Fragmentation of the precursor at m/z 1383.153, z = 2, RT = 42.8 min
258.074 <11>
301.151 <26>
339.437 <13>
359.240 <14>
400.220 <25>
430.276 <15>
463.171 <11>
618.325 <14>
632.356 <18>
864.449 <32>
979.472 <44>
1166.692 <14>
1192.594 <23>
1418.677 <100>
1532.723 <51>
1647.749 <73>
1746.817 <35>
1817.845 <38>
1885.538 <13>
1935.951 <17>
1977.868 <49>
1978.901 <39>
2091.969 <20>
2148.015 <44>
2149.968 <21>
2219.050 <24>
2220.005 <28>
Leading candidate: SVNVFAGLC(+57.02)AVDNPENVDTMMAALAR
How sure: 99%
Modified residues: carbamidomethylation on C9
Chemical formula: C116H189N33O39S3
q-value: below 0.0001
Protein match: Phospho-2-dehydro-3-deoxyheptonate aldolase (MXAN_3219, Q1D7F5)
Organism: Myxococcus xanthus
Measured neutral mass: 2764.291 Da
Marked peaks: y13 at 1418.68, y15 at 1647.75, y14 at 1532.72, y18 at 1977.87, y9 at 979.47, y17 at 1817.85, y16 at 1746.82, y8 at 864.45, b3 at 301.15, b4 at 400.22, y11 at 1192.59, y6 at 632.36, y4 at 430.28, b6 at 618.33, y3 at 359.24

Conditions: Origin (species): Myxococcus xanthus DK 1622. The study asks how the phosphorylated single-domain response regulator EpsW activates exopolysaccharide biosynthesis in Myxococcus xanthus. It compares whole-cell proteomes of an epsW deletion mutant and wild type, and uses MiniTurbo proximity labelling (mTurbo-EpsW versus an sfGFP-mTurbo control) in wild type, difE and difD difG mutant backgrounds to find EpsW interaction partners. Experimental condition: strain: DK1622 background; material: cells. Protease: trypsin. How were the spectra acquired? On Orbitrap Exploris 480, using HCD.